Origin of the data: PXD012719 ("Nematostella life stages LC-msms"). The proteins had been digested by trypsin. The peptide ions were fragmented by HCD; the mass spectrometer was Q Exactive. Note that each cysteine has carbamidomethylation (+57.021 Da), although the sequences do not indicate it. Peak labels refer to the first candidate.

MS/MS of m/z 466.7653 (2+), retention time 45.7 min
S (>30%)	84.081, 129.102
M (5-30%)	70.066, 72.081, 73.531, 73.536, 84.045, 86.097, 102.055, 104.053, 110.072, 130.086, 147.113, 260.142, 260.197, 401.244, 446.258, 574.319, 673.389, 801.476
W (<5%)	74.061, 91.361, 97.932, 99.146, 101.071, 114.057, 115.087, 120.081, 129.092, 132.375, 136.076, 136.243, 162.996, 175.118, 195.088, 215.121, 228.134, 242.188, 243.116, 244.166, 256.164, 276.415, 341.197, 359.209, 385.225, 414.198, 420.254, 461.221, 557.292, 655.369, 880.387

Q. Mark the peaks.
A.
m/z 147.11: y1
m/z 260.20: y2
m/z 446.26: y4
m/z 574.32: y5
m/z 673.39: y6
m/z 801.48: y7
m/z 401.24: y7^2
m/z 260.14: b2
m/z 359.21: b3
m/z 129.10: y1-H2O
m/z 130.09: y1-NH3
m/z 242.19: y2-H2O
m/z 215.12: y4-NH3^2
m/z 557.29: y5-NH3
m/z 243.12: b2-NH3
m/z 341.20: b3-H2O
m/z 228.13: internal-VQ
m/z 414.20: internal-VQGE
m/z 72.08: Imm-V
m/z 84.05: Imm-E-H2O
m/z 84.08: Imm-K-NH3
m/z 86.10: Imm-L/I
m/z 101.07: Imm-Q
m/z 102.06: Imm-E
m/z 104.05: Imm-M

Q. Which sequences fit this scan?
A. MKVQGELK 99%

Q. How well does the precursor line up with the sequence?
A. 0.0 ppm, based on a calculated m/z of 466.7653.

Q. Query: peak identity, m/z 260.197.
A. That's y2 at m/z 260.197, in other words the last 2 residues (LK), charge 1+.